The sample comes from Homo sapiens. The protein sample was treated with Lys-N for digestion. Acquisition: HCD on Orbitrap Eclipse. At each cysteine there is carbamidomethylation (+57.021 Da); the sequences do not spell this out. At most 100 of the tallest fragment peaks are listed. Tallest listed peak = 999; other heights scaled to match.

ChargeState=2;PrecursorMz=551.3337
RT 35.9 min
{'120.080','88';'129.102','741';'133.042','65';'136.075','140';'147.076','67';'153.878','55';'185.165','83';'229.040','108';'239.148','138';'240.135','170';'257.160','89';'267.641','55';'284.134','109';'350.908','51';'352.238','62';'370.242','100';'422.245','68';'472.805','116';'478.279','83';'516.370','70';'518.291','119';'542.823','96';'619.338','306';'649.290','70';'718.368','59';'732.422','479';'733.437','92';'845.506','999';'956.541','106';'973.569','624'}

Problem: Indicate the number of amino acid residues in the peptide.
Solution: Residues: 9.

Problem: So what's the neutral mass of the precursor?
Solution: M = (m/z − 1.00728) × 2 = 1100.653 Da.

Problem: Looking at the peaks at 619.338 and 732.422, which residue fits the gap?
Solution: The interval measures 113.084 and matches leucine or isoleucine (L/I), residue mass 113.084.

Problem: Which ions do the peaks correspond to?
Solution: y(7)+ at 845.506, y(8)+ at 973.569, y(6)+ at 732.422, y(5)+ at 619.338, b(2)-NH3+ at 240.135, b(2)-H2O+ at 239.148, y(4)+ at 518.291, y(8)-NH3+ at 956.541, b(3)+ at 370.242, precursor-NH3++ at 542.823, b(2)+ at 257.160, y(8)-H2O++ at 478.279

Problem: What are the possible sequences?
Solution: KQLLTERTL
Conf.: 0.99

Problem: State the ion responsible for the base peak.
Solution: The identity of the m/z 845.506 peak is y(7)+: the last 7 residues (LLTERTL), charge 1+.

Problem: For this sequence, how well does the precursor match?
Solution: The error is -2.3 ppm relative to the theoretical m/z of 551.3350.

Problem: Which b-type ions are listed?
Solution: b2 and b3.